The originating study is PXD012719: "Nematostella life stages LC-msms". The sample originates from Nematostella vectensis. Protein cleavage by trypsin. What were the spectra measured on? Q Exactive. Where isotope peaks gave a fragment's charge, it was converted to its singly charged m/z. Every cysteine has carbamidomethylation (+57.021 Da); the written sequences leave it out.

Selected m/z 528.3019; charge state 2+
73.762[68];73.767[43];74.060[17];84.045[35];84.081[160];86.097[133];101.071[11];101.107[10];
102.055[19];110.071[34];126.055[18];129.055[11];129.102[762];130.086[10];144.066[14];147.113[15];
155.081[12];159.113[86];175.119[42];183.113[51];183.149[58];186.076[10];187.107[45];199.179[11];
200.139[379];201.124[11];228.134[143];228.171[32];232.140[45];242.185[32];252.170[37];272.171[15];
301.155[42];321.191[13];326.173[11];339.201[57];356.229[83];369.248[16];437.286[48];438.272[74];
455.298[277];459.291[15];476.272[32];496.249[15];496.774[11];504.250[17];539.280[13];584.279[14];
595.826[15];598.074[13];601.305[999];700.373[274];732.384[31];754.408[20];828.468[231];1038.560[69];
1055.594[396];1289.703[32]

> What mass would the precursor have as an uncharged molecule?
In daltons, 1054.589, from (m/z − 1.00728) × 2.

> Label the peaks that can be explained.
84.045 (immonium Q-NH3), 84.081 (immonium K-NH3), 86.097 (immonium L/I), 101.071 (immonium Q), 101.107 (immonium K), 155.081 (int PG), 175.119 (y1), 200.139 (a2), 228.134 (b2), 228.171 (int KV), 232.140 (y2), 242.185 (int LK), 301.155 (y6²⁺), 339.201 (b3-NH3), 356.229 (b3), 437.286 (b4-H2O), 438.272 (b4-NH3), 455.298 (b4), 504.250 (y5), 584.279 (y6-NH3), 601.305 (y6), 700.373 (y7), 828.468 (y8), 1055.594 (precursor)

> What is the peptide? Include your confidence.
1. NLKVPGSQGR, probability 99%

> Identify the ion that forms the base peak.
m/z 601.305 is due to y6, that is, the last 6 residues (PGSQGR), charge 1+.

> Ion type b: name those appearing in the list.
b2, b3 and b4.

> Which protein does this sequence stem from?
Large ribosomal subunit protein uL22 (NEMVEDRAFT_v1g162224, A7RSF0), residues 75 to 84.

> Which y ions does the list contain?
y1, y2, y5, y6, y7 and y8.